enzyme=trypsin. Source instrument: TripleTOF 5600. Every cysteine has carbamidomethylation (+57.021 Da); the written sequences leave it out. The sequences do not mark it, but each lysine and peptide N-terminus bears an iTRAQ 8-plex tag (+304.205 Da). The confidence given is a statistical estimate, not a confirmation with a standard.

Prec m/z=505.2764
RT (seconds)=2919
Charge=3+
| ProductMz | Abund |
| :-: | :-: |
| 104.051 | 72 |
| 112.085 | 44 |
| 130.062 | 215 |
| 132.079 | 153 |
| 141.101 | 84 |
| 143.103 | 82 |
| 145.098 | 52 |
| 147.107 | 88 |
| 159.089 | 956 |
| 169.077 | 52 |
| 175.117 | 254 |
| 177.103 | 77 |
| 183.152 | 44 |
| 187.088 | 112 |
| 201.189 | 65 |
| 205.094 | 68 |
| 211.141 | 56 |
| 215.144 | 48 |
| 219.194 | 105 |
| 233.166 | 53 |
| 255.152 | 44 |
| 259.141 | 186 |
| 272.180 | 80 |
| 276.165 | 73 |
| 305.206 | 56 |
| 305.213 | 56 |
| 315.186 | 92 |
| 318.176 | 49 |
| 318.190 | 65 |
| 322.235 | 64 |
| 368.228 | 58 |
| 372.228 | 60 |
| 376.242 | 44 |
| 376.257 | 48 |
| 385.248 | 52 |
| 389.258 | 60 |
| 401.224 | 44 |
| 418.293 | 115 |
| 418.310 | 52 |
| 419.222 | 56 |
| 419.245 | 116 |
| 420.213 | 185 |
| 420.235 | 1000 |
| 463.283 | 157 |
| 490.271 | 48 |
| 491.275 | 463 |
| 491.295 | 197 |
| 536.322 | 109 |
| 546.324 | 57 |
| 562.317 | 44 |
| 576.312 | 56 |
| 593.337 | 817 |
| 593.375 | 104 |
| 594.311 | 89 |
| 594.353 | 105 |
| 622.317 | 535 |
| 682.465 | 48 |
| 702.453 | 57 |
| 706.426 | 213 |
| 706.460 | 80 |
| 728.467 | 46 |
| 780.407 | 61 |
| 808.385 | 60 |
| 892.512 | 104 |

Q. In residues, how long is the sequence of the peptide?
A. Number of residues: 10.

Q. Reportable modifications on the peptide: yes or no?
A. None to report.

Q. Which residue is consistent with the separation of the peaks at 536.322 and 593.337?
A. For a gap of 57.015, the match is glycine (G), with residue mass 57.021.

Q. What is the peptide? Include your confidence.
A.
  DAMWIGFITR (prob. 99%)

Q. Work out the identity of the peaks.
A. M immonium 104.051; R-NH3 immonium 112.085; W immonium 159.089; y1 175.117; internal GF-CO 177.103; internal GF 205.094; y2-NH3 259.141; y2 276.165; tag ion 305.213; y3-NH3 372.228; y3 389.258; b1 420.235; a2 463.283; b2 491.275; y4 536.322; y5-NH3 576.312; y5 593.337; a3 594.311; b3 622.317; y6 706.426; b4 808.385; y7 892.512

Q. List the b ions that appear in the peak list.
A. b1, b2, b3 and b4.

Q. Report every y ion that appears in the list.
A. y1, y2, y3, y4, y5, y6 and y7.

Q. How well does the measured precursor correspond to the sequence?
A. The error is +0.5 ppm, given a calculated m/z of 505.2761.